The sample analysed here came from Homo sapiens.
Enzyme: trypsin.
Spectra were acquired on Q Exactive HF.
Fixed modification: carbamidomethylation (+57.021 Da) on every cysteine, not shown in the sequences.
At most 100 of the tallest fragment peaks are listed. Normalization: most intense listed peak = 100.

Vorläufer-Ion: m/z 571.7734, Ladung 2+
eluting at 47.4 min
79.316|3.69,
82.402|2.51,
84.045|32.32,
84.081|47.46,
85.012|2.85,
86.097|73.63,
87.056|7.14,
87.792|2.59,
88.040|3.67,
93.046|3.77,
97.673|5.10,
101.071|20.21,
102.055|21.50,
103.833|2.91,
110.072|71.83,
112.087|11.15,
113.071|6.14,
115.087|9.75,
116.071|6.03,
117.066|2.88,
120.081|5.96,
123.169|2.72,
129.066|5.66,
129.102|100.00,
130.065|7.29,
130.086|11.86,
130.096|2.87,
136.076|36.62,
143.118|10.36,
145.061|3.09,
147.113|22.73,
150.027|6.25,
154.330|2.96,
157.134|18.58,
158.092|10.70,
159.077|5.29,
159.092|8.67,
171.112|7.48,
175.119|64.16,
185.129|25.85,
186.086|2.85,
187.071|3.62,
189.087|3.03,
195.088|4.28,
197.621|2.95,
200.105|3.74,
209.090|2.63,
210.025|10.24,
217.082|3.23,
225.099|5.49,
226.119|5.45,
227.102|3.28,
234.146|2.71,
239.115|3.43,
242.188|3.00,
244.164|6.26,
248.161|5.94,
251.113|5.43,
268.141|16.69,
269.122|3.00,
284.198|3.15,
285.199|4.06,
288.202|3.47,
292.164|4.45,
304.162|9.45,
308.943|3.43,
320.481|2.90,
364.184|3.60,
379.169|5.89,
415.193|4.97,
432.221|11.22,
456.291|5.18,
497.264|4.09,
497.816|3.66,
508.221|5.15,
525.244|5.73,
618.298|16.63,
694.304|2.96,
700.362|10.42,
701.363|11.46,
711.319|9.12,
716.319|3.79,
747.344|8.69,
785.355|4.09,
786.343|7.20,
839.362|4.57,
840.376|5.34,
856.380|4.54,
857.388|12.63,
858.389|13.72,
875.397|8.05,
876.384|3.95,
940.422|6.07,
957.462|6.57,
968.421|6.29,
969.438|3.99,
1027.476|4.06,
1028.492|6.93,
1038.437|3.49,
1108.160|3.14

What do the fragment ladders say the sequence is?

The neutral mass of the precursor (m/z 571.7734, 2+) is 1141.532 Da.

Starting from water plus a proton (19.018), the y series reads from the C-terminus:
y1 175.119: +156.101 = R
y2 304.162: +129.043 = E
y3 432.221: +128.059 = Q
y4 618.298: +186.077 = W
y5 747.344: +129.046 = E
y6 875.397: +128.053 = Q
Subtracting the last y ion from MH+: 267.14 = residues not identified by this step

Reading the b ions from the N-terminus, with a proton (1.007) as the start:
b? 268.141: +267.134 = residues not identified by this step
b? 525.244: +257.103 = tentatively A + W, or C(+57.02) + P, or E + Q, order unknown
b? 711.319: +186.075 = W
b? 968.421: +257.102 = tentatively A + W, or C(+57.02) + P, or E + Q, order unknown
From the end of the b ladder to the whole peptide (MH+, less water): 156.11 = R

So far the sequence reads <267.134>QEWQER, with masses in place of the unread parts.

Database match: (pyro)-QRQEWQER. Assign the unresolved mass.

267.134: (pyro)-QR, 267.133 by calculation
The whole peptide comes to 1141.526 Da, against 1141.532 measured.

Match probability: 0.99
Fragment annotation: a1 84.045 | imm. Q 101.071 | imm. E 102.055 | imm. R-NH3 112.087 | y1-NH3 158.092 | imm. W 159.092 | y1 175.119 | b2-NH3 251.113 | b2 268.141 | y2 304.162 | b3-NH3 379.169 | y3-NH3 415.193 | y3 432.221 | b4-NH3 508.221 | b4 525.244 | y4 618.298 | b5-NH3 694.304 | b5 711.319 | y5 747.344 | y6-H2O 857.388 | y6-NH3 858.389 | y6 875.397 | a7 940.422 | b7 968.421